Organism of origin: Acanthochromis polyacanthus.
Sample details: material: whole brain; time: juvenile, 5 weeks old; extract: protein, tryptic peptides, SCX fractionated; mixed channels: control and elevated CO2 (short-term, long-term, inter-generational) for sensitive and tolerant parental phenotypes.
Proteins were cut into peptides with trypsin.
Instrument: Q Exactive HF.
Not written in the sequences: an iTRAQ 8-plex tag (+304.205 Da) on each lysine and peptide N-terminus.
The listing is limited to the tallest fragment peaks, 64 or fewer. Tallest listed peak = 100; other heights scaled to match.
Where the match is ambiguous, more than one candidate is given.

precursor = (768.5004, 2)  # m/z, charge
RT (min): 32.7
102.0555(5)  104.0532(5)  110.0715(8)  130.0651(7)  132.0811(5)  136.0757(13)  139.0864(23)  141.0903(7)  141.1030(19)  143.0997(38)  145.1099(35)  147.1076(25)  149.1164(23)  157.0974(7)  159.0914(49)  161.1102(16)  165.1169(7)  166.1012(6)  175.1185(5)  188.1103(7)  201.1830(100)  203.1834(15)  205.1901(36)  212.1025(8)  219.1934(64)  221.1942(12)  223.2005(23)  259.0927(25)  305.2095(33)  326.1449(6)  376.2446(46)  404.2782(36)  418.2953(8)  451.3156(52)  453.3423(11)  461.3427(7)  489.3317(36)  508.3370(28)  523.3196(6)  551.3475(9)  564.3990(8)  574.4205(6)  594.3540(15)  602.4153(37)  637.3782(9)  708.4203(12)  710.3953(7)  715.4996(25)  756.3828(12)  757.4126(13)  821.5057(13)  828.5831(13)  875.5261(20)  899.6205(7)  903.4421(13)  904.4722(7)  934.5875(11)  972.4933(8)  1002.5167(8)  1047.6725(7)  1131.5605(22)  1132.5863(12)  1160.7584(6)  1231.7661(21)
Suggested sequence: ALLILAEGK (confidence 0.99)
PTMs: only the fixed ones
Monoisotopic mass: 1534.9908 Da
Precursor mass error: -3.0 ppm
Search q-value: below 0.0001
Protein match: Annexin (A0A3Q1F7L2)
Protein's organism: Acanthochromis polyacanthus
Observed mass: 1534.986 Da
Stretches of unproven order: none
Annotated peaks: 102.0555 imm E, 305.2095 intact tag, 376.2446 b1, 451.3156 y1, 453.3423 int LLIL, 461.3427 a2, 489.3317 b2, 508.3370 y2, 574.4205 a3, 602.4153 b3, 637.3782 y3, 708.4203 y4, 715.4996 b4, 821.5057 y5, 828.5831 b5, 899.6205 b6, 934.5875 y6, 1047.6725 y7, 1160.7584 y8
Likely co-fragmented peptide: NSSYFVEWIPNNVK, charge 3, m/z 769.08; its peaks: 756.3828 b4, 875.5261 y5, 903.4421 b5, 1002.5167 b6, 1131.5605 b7